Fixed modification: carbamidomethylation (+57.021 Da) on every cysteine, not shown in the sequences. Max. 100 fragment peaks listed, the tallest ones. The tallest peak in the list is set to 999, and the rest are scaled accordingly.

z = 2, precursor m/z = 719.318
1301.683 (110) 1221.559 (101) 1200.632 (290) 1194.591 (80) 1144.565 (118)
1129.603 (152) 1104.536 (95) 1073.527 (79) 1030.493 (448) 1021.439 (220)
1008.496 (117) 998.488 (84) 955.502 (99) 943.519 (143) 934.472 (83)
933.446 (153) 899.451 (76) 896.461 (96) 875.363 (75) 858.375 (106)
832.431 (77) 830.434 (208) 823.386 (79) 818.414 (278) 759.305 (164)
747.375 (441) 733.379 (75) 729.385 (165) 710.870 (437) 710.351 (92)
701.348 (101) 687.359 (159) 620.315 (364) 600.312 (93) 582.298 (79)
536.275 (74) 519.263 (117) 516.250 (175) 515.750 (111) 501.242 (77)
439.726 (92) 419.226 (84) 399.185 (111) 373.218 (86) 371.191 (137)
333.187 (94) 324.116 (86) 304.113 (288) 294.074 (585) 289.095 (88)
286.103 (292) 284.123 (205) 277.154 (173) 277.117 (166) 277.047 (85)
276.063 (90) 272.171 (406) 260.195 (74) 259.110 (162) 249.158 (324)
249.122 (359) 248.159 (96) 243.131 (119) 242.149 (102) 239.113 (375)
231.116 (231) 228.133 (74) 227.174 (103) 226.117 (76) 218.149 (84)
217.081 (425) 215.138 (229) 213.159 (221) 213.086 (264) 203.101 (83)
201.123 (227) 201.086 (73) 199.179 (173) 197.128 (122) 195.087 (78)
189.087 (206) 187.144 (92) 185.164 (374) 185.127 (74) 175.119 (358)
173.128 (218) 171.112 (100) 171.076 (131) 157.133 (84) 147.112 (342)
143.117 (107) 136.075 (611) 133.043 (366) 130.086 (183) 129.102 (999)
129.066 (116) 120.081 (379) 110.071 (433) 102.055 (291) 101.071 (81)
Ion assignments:
| m/z | ion |
|---|---|
| 136.08 | imm Y |
| 294.07 | y2 |
| 110.07 | imm H |
| 217.08 | b2 |
| 133.04 | imm C(cam) |
| 286.10 | b3-H2O |
| 304.11 | b3 |
| 1021.44 | y9 |
| 189.09 | a2 |
| 759.31 | y7 |
| 1144.57 | b11 |
| 399.19 | b4-H2O |
| 858.38 | y8 |
| 1221.56 | y11 |
| 276.06 | y2-H2O |
| 289.10 | internal GAC |
| 998.49 | b9-H2O |
| 1073.53 | b10 |
| 501.24 | internal YVHT |
| 228.13 | internal VGA |
Interpretation: TDSIYVHTVGACD
Confidence in the match: high, 99%
Mods: only the fixed ones
Order taken from the database: T1-D2, H7-G10, C12-D13
Probably co-isolated: EFEPDAPNYTPR (2+), giving y1 175.12, y2 272.17, b2 277.12, y3 373.22, y6 747.38, y7 818.41, y8 933.45, y9 1030.49

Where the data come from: Proteins were cut into peptides with trypsin.